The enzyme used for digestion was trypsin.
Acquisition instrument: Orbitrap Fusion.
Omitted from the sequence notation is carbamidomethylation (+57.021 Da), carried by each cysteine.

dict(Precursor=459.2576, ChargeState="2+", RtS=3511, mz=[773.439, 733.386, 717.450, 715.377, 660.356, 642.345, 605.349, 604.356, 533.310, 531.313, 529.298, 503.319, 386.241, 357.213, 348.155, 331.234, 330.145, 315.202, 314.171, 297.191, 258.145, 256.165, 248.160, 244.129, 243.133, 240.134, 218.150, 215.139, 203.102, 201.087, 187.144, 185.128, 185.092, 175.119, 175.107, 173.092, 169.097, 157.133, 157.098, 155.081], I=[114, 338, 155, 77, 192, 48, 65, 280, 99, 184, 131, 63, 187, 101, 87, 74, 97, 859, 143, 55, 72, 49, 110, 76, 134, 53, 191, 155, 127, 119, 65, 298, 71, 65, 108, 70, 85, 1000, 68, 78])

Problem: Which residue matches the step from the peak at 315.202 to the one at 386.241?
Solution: The match is alanine (A): gap 71.039, residue mass 71.037.

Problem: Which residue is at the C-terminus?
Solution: K, lysine.

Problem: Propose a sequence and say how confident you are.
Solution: AIEAFAPAK
Est. probability: 0.99

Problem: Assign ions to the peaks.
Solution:
mz,ion
218.150,y2
315.202,y3
386.241,y4
533.310,y5
733.386,y7
185.128,b2
314.171,b3
297.191,y3-H2O
715.377,y7-H2O
157.133,a2
169.097,AP internal
173.092,EA-CO internal
201.087,EA internal
215.139,IE-CO internal
240.134,APA internal
243.133,IE internal
330.145,EAF-H2O internal
348.155,EAF internal

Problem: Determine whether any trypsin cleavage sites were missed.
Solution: No.

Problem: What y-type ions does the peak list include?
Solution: y2, y3, y4, y5 and y7.

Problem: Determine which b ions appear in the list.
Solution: b2 and b3.